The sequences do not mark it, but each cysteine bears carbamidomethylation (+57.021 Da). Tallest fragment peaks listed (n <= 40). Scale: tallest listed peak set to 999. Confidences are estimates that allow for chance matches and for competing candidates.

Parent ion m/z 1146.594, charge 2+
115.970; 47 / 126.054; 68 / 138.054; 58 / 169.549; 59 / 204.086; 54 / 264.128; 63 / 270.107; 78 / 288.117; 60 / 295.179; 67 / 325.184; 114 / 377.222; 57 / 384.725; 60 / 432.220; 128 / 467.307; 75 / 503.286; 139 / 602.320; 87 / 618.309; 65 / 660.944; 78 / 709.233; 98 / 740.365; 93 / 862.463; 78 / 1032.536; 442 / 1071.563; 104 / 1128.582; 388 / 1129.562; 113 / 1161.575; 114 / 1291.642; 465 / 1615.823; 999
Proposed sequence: IIDATYPVQYGPSGLVDTLNR, 90%
Modifications: none; Molecular formula: C103H162N26O33; Calculated monoisotopic mass: 2291.1798 Da; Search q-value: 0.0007; From protein: glutamate synthase (NADH) (LOC413372, A0A7M7L285); Residues: 620-640; Protein's organism: Apis mellifera; Neutral mass: 2291.173 Da; Stretches of unproven order: I1-Y6, P7-Q9, P12-V16, T18-R21
Matched peaks: 288.12 = internal DAT | 325.18 = internal PVQ | 503.29 = y4 | 618.31 = y5 | 1071.56 = y10 | 1128.58 = y11 | 1291.64 = y12 | 1615.82 = y15

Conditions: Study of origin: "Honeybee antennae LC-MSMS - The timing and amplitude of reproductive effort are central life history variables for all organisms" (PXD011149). Source species: Apis mellifera. The peptides come from proteins digested with trypsin. Instrument | Q Exactive.